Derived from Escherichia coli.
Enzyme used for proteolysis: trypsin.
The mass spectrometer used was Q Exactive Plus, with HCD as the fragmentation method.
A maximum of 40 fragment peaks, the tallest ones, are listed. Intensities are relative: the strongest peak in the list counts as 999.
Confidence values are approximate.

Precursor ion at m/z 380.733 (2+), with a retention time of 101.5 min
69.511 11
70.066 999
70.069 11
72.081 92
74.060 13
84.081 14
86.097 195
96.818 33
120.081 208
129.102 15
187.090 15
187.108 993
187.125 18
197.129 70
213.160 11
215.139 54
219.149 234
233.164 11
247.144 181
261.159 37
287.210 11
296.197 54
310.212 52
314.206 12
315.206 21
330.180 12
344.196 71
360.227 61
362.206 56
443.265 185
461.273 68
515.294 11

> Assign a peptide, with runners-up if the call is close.
FVITLPA - 0.95

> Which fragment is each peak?
Imm-P: 70.066
y2: 187.108
a2: 219.149
Imm-F: 120.081
Imm-L/I: 86.097
b4-18: 443.265
b2: 247.144
Imm-V: 72.081
int. IT-18: 197.129
b4: 461.273
b3: 360.227
int. VIT-18: 296.197
int. IT: 215.139
Imm-T: 74.060
int. VIT: 314.206
int. VI: 213.160

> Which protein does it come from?
Sensor histidine kinase CusS (cusS, P77485), residues 474 to 480.

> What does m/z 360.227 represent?
The peak at m/z 360.227 is b3: the first 3 residues (FVI), charge 1+.

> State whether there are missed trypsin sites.
None were missed.

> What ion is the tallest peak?
m/z 70.066 is due to Imm-P, that is, the immonium ion of proline.